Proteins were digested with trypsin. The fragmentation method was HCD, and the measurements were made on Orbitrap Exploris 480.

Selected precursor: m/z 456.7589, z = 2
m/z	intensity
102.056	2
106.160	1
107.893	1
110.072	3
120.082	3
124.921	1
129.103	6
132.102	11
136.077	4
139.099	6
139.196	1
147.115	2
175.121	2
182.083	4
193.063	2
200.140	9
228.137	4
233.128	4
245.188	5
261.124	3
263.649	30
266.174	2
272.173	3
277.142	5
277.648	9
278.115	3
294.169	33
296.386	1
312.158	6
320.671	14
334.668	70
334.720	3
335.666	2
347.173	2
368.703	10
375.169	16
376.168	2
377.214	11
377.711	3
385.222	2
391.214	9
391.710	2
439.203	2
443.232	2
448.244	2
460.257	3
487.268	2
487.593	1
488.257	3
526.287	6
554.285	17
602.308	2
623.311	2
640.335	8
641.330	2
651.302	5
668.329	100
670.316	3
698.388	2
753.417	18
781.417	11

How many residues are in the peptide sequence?
Residue count: 7.

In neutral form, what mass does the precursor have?
A neutral mass of 911.503 Da follows from (m/z − 1.00728) × 2.

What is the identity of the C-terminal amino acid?
L/I, leucine or isoleucine.

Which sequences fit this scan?
RHPYNII (95%)

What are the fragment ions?
imm(H) = 110.07 | y1 = 132.10 | imm(Y) = 136.08 | internal NI-CO = 200.14 | internal NI = 228.14 | internal PY-CO = 233.13 | y2 = 245.19 | internal PY = 261.12 | a2 = 266.17 | b2-NH3 = 277.14 | b4²⁺ = 277.65 | internal YN = 278.12 | b2 = 294.17 | b5²⁺ = 334.67 | internal PYN = 375.17 | precursor-NH3²⁺ = 448.24 | a4 = 526.29 | b4 = 554.29 | a5 = 640.34 | b5-NH3 = 651.30 | b5 = 668.33 | a6 = 753.42 | b6 = 781.42

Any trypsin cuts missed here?
No cut occurred after R1, so the count is 1.

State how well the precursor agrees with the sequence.
Computed m/z 456.7561, giving +6.0 ppm error.

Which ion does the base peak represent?
The identity of the m/z 668.329 peak is b5: the first 5 residues (RHPYN), charge 1+.

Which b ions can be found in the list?
b2, b4, b5 and b6.